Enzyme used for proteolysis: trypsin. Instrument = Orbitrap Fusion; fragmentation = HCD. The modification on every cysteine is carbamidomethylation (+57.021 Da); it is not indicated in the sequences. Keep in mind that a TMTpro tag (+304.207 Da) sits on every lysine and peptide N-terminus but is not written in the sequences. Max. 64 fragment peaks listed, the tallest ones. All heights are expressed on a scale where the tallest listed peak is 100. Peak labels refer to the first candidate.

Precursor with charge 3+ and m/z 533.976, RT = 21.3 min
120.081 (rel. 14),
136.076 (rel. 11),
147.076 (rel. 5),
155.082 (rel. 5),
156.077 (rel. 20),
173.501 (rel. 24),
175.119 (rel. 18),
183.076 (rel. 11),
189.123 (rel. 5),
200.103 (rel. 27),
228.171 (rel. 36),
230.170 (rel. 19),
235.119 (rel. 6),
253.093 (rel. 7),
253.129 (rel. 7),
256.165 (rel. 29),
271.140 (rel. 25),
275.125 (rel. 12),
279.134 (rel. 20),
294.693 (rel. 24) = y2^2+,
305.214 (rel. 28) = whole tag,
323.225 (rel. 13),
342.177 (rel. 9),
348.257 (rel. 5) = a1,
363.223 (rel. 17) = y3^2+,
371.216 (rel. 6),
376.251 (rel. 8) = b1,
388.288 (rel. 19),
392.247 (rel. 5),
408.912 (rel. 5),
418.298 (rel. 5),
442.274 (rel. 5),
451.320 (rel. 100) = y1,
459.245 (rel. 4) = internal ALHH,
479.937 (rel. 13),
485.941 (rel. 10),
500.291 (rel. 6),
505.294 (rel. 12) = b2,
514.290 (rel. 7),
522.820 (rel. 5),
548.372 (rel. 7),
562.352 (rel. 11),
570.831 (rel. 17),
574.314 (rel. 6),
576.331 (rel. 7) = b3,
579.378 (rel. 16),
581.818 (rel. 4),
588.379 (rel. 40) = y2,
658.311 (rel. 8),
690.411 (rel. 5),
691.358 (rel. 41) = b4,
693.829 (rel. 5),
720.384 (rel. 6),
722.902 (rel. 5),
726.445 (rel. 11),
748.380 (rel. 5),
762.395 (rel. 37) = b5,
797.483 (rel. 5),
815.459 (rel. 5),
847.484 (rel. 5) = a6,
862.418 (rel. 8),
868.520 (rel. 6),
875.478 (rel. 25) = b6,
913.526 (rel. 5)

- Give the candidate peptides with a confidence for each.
  AEADALHHK - high

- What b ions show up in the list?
  b1, b2, b3, b4, b5 and b6.

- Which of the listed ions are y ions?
  y1, y2 and y3.